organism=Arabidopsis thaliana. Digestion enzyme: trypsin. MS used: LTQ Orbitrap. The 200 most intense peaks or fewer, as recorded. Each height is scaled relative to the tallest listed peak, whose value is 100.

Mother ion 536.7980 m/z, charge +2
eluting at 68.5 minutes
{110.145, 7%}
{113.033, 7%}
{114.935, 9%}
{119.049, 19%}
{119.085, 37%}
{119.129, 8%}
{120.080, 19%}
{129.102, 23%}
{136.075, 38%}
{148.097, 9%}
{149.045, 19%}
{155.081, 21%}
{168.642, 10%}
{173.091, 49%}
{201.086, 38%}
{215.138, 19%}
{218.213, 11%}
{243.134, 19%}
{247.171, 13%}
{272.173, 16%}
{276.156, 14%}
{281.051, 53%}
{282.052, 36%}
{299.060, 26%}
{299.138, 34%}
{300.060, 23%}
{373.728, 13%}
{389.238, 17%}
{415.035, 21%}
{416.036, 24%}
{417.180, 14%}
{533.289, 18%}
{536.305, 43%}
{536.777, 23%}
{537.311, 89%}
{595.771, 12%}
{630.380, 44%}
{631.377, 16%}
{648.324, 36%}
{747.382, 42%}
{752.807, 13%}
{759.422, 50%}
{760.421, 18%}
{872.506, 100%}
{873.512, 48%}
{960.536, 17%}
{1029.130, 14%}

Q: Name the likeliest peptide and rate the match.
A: AELEIQLEK
Probability correct: 0.99
Other possibilities: -

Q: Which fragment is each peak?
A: y1-H2O at 129.102, a2 at 173.091, b2 at 201.086, y2 at 276.156, y3 at 389.238, y5 at 630.380, y6 at 759.422, y6 isotope at 760.421, y7 at 872.506, y7 isotope at 873.512

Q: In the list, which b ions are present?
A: b2.

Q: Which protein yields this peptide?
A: COP1-interactive protein 1 (CIP1, F4JZY1), residues 1170 to 1178; number of other genes with the same peptide: 3.

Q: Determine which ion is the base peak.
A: m/z 872.506 is labelled y7, which refers to the last 7 residues (LEIQLEK), charge 1+.